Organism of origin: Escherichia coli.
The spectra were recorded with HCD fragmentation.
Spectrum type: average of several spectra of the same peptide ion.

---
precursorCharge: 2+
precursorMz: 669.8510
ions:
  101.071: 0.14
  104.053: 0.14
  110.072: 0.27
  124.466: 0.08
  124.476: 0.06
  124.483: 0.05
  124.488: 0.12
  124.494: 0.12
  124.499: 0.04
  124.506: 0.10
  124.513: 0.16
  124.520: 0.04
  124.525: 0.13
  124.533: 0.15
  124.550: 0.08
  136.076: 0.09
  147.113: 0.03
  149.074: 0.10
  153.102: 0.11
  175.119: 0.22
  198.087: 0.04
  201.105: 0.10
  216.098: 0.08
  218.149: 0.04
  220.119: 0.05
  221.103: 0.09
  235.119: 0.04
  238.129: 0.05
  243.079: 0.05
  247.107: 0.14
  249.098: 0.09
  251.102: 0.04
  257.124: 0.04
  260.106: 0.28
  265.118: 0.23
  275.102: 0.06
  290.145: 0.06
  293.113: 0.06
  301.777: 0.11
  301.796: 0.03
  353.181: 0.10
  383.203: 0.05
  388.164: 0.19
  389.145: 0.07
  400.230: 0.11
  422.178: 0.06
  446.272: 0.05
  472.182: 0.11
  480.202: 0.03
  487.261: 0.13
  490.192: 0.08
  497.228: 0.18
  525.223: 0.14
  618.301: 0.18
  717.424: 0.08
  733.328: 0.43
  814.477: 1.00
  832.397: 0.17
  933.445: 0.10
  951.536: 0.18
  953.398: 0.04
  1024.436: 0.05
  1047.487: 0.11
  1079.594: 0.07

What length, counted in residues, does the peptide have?
Peptide length = 12 residues.

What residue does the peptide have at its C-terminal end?
Arginine (R)

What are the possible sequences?
  MQQHPSAIASLR (almost certain, 99%)

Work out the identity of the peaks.
immonium Q 101.071 | immonium M 104.053 | immonium H 110.072 | y1 175.119 | b2-NH3 243.079 | b2 260.106 | b3 388.164 | y4 446.272 | a4 497.228 | b4 525.223 | y7 717.424 | y8 814.477 | y9 951.536 | y10 1079.594

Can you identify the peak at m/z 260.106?
m/z 260.106 corresponds to b2, i.e. the first 2 residues (MQ), charge 1+.

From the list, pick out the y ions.
y1, y4, y7, y8, y9 and y10.